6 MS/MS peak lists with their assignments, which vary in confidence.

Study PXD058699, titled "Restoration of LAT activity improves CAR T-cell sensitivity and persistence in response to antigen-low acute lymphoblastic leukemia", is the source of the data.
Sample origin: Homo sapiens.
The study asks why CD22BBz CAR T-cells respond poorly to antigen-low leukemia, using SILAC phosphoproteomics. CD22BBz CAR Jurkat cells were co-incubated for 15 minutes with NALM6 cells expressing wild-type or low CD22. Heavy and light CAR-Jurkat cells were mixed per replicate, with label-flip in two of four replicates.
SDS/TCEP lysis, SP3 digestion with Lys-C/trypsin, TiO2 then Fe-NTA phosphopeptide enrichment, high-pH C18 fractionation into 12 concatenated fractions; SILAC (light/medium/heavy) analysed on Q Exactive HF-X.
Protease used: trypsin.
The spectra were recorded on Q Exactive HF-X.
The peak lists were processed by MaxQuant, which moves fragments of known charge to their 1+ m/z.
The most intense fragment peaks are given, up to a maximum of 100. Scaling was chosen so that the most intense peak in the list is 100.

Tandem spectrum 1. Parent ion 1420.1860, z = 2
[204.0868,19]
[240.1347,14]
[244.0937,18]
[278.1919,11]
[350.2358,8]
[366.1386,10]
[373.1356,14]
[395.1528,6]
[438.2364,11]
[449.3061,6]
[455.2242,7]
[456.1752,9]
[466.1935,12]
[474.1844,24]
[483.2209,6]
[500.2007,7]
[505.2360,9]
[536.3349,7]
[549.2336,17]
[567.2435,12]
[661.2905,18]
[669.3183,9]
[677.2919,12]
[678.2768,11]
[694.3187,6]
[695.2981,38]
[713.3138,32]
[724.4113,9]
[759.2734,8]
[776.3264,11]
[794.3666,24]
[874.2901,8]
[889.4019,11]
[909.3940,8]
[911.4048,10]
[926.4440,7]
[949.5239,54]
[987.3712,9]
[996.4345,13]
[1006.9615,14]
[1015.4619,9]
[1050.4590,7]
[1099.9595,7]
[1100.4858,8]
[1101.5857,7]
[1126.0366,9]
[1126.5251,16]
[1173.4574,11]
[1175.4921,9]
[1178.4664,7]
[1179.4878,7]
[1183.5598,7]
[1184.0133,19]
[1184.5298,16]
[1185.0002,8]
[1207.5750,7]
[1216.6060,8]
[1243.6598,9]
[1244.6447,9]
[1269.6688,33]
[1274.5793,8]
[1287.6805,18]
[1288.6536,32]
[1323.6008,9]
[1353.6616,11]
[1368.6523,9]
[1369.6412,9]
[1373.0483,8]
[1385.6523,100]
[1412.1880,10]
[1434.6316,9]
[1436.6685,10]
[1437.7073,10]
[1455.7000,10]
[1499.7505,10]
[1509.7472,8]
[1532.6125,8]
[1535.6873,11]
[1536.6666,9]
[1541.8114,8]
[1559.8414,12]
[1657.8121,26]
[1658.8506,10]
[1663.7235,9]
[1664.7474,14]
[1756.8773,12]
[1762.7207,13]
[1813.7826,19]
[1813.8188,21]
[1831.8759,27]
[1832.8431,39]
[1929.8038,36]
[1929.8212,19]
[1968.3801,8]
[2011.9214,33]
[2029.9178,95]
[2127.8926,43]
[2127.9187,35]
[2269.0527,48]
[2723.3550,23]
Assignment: QEGPATQVDSAVGTLPATS[Phospho]PQSTSVQAK[Label:2H(4)]
Certainty: more likely than not
Next best: QEGPATQVDSAVGTLPAT[Phospho]SPQSTSVQAK[Label:2H(4)] - less likely
These differ only in where the modification sits.
From protein: Isoform 6 of Treacle protein (TCOF1, Q13428-6)
Fragment annotation, taking the likeliest candidate: y3 at 350.2358, b4-NH3 at 395.1528, y4 at 449.3061, a5 at 455.2242, b5-NH3 at 466.1935, b5 at 483.2209, y5 at 536.3349, b6-NH3 at 567.2435, b7-H2O at 694.3187, b7-NH3 at 695.2981, y7 at 724.4113, b8-NH3 at 794.3666, b9-NH3 at 909.3940, y9 at 949.5239, b10-NH3 at 996.4345, b12 at 1183.5598, y13-H3PO4 at 1287.6805, b14-H2O at 1323.6008, y13-NH3 at 1368.6523, y13 at 1385.6523, b15-NH3 at 1437.7073, y20-NH3 at 2011.9214

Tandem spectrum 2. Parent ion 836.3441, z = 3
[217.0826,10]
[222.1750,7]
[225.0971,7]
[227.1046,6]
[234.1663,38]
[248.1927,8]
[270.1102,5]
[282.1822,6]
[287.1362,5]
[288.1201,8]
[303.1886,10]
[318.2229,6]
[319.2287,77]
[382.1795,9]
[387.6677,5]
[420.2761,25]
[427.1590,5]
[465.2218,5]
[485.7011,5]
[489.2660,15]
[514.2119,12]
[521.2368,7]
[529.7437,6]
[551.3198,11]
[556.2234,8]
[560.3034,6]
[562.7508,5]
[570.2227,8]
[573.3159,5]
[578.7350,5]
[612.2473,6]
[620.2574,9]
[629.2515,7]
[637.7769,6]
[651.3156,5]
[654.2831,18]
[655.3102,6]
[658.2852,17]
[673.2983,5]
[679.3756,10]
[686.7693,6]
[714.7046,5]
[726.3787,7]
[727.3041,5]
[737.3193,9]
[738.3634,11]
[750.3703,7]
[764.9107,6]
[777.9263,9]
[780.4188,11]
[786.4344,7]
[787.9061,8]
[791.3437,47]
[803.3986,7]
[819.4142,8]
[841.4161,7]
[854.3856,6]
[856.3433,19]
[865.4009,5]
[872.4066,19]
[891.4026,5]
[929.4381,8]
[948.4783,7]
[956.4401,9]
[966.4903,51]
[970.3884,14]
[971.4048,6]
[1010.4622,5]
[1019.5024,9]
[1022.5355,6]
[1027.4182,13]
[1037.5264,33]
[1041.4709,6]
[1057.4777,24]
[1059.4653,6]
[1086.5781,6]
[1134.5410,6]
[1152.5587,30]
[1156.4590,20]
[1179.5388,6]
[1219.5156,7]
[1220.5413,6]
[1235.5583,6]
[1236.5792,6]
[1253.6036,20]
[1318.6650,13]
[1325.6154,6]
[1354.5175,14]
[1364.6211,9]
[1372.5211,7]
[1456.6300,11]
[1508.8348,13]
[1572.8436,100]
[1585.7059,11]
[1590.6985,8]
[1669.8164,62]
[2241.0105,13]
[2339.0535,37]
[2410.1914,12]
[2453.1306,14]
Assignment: R[Label:13C(6)]AS[Phospho]WAS[Phospho]ENGETDAEGTQMTPAK[Label:2H(4)]
Certainty: almost certain
Next best: none
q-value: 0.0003; From protein: General transcription factor 3C polypeptide 1 (GTF3C1, Q12789); Residues the ladder does not order: R1-A2, S3-A5, S6-E10, E14-G15, A21-K22
Fragment annotation: int(TD) at 217.0826, y2 at 222.1750, b2 at 234.1663, int(GET-H2O) at 270.1102, int(GTQ) at 287.1362, int(GET) at 288.1201, b3-H3PO4 at 303.1886, y3 at 319.2287, y4 at 420.2761, b8-H3PO4^2 at 485.7011, b4-H3PO4 at 489.2660, b9-H3PO4^2 at 514.2119, y5 at 551.3198, b5-H3PO4 at 560.3034, b4-NH3 at 570.2227, b10-H3PO4^2 at 578.7350, b11-H3PO4^2 at 629.2515, b5 at 658.2852, y6 at 679.3756, b12-H3PO4^2 at 686.7693, b6-H3PO4 at 727.3041, y7 at 780.4188, b7-H3PO4 at 856.3433, y9-H2O at 948.4783, y9 at 966.4903, b8-H3PO4 at 970.3884, b9-H3PO4 at 1027.4182, y10 at 1037.5264, y11-H2O at 1134.5410, y11 at 1152.5587, b10-H3PO4 at 1156.4590, y12-NH3 at 1236.5792, y12 at 1253.6036, y13-H2O at 1364.6211, b12-H3PO4 at 1372.5211

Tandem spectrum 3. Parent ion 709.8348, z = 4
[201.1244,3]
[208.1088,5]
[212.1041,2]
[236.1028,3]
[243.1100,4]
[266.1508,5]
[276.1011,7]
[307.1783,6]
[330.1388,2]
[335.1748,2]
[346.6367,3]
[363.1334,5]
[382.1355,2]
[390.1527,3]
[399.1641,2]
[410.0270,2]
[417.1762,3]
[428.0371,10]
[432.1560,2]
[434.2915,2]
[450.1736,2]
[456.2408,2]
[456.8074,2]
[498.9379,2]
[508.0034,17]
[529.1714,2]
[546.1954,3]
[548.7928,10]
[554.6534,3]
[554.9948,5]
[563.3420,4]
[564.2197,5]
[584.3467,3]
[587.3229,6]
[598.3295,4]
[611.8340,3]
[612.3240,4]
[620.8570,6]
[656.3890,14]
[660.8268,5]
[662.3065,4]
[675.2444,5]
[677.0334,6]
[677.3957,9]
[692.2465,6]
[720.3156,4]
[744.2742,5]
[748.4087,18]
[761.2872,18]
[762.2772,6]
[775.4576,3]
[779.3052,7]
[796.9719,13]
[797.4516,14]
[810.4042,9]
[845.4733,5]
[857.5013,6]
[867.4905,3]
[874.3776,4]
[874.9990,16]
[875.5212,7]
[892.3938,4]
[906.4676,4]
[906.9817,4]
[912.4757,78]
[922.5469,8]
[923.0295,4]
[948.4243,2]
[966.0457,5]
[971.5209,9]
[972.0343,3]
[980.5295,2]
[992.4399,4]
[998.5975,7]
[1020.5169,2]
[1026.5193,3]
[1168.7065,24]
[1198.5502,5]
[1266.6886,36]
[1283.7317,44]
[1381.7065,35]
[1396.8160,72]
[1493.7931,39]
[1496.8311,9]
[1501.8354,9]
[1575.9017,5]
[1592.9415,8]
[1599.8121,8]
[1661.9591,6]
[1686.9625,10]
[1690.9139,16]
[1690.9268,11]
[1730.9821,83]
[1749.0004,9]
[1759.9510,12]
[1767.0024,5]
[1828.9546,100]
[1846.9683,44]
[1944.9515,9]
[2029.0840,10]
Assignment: AGM[Oxidation]SSNQSISS[Phospho]PVLDAVPR[Label:13C(6)]T[Phospho]PSR[Label:13C(6)]ER[Label:13C(6)]
Certainty: highly likely
Next best: none
From protein: Serine/arginine repetitive matrix protein 2 (SRRM2, Q9UQ35); Residues the ladder does not order: A1-M3, N6-S8, S10-S11, P12-V13, P18-T20, P21-R25
Fragment annotation: b3-CH4SO at 212.1041, b3 at 276.1011, b4 at 363.1334, int(SSNQ) at 417.1762, b5-H2O at 432.1560, b5 at 450.1736, y12^3 at 498.9379, b6-H2O at 546.1954, y8^2 at 548.7928, y9^2 at 598.3295, y5 at 656.3890, b7-NH3 at 675.2444, b8-H2O at 761.2872, b8-NH3 at 762.2772, b8 at 779.3052, y14-H3PO4^2 at 796.9719, b9-H2O at 874.3776, b9 at 892.3938, y17-H3PO4^2 at 980.5295, y8-H3PO4 at 998.5975, y17-H2O^2 at 1020.5169, y10-H3PO4 at 1168.7065, y10 at 1266.6886, y11-H3PO4 at 1283.7317, y11 at 1381.7065, y12-H3PO4 at 1396.8160, y14-H3PO4 at 1592.9415, y14 at 1690.9139, y15-H3PO4 at 1759.9510, y16-H3PO4 at 1846.9683, y16 at 1944.9515

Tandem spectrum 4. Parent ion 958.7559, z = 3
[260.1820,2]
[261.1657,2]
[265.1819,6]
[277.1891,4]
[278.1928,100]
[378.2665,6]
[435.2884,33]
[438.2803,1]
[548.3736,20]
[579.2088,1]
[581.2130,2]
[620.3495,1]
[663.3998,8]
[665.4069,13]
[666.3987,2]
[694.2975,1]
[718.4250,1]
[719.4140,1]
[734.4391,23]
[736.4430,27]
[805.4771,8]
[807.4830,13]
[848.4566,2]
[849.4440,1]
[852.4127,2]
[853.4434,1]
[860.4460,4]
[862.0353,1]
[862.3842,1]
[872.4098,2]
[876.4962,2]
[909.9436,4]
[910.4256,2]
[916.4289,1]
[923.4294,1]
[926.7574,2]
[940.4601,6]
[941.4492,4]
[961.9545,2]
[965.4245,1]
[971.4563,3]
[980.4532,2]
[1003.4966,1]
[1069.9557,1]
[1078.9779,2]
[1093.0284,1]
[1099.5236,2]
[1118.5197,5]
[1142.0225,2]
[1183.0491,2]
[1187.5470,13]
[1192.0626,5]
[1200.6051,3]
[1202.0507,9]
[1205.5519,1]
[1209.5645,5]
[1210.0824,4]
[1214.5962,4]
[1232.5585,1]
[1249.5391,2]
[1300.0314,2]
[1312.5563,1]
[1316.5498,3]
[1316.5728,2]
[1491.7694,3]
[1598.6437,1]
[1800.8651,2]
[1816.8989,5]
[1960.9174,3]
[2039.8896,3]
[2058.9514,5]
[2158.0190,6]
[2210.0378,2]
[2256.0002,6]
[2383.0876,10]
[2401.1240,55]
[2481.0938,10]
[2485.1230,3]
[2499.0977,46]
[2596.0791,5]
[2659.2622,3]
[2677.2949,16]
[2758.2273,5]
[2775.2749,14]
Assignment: SESGTDLR[Label:13C(6)]EHS[Phospho]PSES[Phospho]EK[Label:2H(4)]EVVGADPR[Label:13C(6)]
Certainty: about even
Next best: SESGTDLR[Label:13C(6)]EHSPS[Phospho]ES[Phospho]EK[Label:2H(4)]EVVGADPR[Label:13C(6)] - less likely; SESGTDLR[Label:13C(6)]EHS[Phospho]PS[Phospho]ESEK[Label:2H(4)]EVVGADPR[Label:13C(6)] - less likely
These differ only in where the modification sits.
From protein: Transcriptional repressor NF-X1 (NFX1, Q12986)
Fragment annotation, taking the likeliest candidate: y2-H2O at 260.1820, y2-NH3 at 261.1657, y2 at 278.1928, y6 at 620.3495, y7 at 719.4140, y8 at 848.4566, b8 at 852.4127, b19-H3PO4^2 at 1078.9779, b10 at 1118.5197, b11-H3PO4 at 1187.5470, y14-H3PO4 at 1491.7694, b14 at 1598.6437, b20-H3PO4 at 2256.0002, b23-H3PO4 at 2499.0977

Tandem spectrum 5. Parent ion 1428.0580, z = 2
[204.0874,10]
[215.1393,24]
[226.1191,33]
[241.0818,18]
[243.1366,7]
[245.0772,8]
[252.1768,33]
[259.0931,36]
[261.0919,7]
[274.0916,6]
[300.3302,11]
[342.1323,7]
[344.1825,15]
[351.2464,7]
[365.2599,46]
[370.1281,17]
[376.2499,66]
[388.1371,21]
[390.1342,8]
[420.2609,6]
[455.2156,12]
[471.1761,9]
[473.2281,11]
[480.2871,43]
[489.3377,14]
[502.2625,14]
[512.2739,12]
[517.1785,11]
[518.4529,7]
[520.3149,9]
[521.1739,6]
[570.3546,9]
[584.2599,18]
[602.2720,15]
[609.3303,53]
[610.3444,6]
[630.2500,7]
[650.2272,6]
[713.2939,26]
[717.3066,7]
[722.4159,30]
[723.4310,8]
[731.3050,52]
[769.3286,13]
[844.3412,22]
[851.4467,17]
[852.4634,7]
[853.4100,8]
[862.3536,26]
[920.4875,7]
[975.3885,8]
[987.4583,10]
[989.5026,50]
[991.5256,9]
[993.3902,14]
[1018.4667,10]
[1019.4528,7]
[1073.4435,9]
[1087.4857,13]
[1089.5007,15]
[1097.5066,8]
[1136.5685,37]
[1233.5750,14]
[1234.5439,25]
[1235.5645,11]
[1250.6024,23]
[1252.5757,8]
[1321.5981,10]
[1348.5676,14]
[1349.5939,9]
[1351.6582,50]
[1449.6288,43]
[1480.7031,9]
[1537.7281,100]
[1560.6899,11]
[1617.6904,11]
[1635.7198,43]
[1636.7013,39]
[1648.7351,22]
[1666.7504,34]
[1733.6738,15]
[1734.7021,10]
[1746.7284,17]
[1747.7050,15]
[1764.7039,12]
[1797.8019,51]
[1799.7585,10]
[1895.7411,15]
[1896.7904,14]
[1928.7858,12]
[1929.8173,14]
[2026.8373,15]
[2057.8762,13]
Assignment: TLEEEEMMEGETNFS[Phospho]S[Phospho]EIEDLAR[Label:13C(6)]
Certainty: almost certain
Next best: none
From protein: Mesoderm induction early response protein 1 (MIER1, Q8N108); Residues the ladder does not order: T1-L2, G10-S15, A22-R23
Fragment annotation: b2 at 215.1393, y2 at 252.1768, b3 at 344.1825, y3 at 365.2599, int(EEE-H2O) at 370.1281, int(EEE) at 388.1371, int(EEM) at 390.1342, b4-H2O at 455.2156, b4 at 473.2281, y4 at 480.2871, int(EEEE) at 517.1785, int(EEMM) at 521.1739, b5-H2O at 584.2599, b5 at 602.2720, y5 at 609.3303, b6-H2O at 713.2939, y6 at 722.4159, b6 at 731.3050, b7-H2O at 844.3412, y7 at 851.4467, b7 at 862.3536, y8-H3PO4 at 920.4875, b8-H2O at 975.3885, b8 at 993.3902, y8 at 1018.4667, y9-H3PO4 at 1087.4857, y10-H3PO4 at 1234.5439, y12-H3PO4 at 1449.6288, y14-H3PO4 at 1635.7198, y14 at 1733.6738, y17-H3PO4 at 2026.8373

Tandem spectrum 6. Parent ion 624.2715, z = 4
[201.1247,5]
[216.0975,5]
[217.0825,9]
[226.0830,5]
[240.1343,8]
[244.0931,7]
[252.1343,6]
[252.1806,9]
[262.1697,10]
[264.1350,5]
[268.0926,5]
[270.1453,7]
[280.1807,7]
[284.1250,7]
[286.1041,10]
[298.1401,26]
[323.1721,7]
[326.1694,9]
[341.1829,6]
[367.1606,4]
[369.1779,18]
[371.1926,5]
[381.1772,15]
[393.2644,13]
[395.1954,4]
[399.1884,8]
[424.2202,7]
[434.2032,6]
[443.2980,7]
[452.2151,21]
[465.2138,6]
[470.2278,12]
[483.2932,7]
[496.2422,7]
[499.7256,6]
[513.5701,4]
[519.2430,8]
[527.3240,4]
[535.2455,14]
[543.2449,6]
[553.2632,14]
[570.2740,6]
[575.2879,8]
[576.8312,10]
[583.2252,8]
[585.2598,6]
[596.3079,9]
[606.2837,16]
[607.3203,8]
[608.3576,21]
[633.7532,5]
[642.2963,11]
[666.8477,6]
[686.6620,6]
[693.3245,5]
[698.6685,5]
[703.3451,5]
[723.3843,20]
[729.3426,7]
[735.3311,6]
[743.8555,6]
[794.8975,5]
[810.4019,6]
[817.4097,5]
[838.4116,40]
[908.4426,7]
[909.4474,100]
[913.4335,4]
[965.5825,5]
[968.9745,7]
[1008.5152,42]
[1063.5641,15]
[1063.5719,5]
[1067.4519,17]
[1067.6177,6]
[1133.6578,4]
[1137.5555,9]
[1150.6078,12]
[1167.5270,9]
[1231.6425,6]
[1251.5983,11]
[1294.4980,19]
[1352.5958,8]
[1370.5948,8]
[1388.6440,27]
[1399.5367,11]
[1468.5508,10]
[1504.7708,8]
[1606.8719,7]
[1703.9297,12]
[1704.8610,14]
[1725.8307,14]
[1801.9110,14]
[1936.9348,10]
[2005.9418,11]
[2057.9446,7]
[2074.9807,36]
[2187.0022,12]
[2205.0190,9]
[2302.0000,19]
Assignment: SSESS[Phospho]PNHSLHNEVADDSQLEK[Label:2H(4)]
Certainty: about even
Next best: S[Phospho]SESSPNHSLHNEVADDSQLEK[Label:2H(4)] - less likely; SS[Phospho]ESSPNHSLHNEVADDSQLEK[Label:2H(4)] - less likely; SSES[Phospho]SPNHSLHNEVADDSQLEK[Label:2H(4)] - less likely
These differ only in where the modification sits.
From protein: Kinase D-interacting substrate of 220 kDa (KIDINS220, Q9ULH0)
Fragment annotation, taking the likeliest candidate: y2-H2O at 262.1697, y2 at 280.1807, b3-H2O at 286.1041, int(QLE) at 371.1926, y3 at 393.2644, y9-NH3^2 at 496.2422, y5 at 608.3576, y6 at 723.3843, y14^2 at 794.8975, y7 at 838.4116, y8 at 909.4474, y17^2 at 968.9745, y9 at 1008.5152, y10 at 1137.5555, y11 at 1251.5983, y12 at 1388.6440, b13-H2O at 1468.5508, y15 at 1725.8307, y17 at 1936.9348, y18-H3PO4 at 2005.9418, y20-H2O at 2302.0000